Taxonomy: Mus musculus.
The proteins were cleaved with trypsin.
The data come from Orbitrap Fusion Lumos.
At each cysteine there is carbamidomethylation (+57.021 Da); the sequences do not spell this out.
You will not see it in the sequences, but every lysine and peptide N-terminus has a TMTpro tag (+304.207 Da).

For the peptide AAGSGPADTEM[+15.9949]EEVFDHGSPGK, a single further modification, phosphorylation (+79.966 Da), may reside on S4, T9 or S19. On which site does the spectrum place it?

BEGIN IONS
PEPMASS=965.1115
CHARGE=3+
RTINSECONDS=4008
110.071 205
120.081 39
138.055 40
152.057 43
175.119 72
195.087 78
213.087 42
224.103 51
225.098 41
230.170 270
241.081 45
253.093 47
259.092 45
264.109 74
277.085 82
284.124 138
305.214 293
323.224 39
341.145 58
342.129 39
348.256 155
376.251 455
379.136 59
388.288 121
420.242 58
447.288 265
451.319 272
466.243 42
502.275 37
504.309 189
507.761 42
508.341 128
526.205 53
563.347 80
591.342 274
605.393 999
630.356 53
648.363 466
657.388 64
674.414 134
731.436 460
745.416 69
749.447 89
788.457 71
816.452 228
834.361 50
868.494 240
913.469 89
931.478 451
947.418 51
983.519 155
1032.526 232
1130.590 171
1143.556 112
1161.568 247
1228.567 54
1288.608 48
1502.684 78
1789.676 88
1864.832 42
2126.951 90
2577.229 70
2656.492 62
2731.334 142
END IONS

Site assignment: S19 (AAGSGPADTEM[+15.9949]EEVFDHGS[+79.9663]PGK). b9 at 1032.526, b10 at 1161.568 and y8 at 1228.567: consistent with S19, not with T9. S19 fits b4 at 591.342, b5 at 648.363 and b8 at 931.478; the alternative, S4, fails to.

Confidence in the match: almost certain, 99%
Interpreted peaks: y1 at 451.32, y2 at 508.34, y3 at 605.39, y8 at 1228.57, b1 at 376.25, b2 at 447.29, b3 at 504.31, b4 at 591.34, b5 at 648.36, b6 at 745.42, b7 at 816.45, b8 at 931.48, b9 at 1032.53, b10 at 1161.57, y4-H3PO4 at 674.41, y5-H3PO4 at 731.44, y6-H3PO4 at 868.49, y7-H3PO4 at 983.52, y8-H3PO4 at 1130.59, b5-H2O at 630.36, b8-H2O at 913.47, b10-H2O at 1143.56, b13-CH4SO at 1502.68, a1 at 348.26, a4 at 563.35, a7 at 788.46, int HG at 195.09, int DH-CO at 225.10, int EE-H2O at 241.08, int DH at 253.09, int EE at 259.09, int EM[+15.9949] at 277.09, int PAD at 284.12, int GPAD at 341.15, immonium H at 110.07, immonium F at 120.08, tag ion at 305.21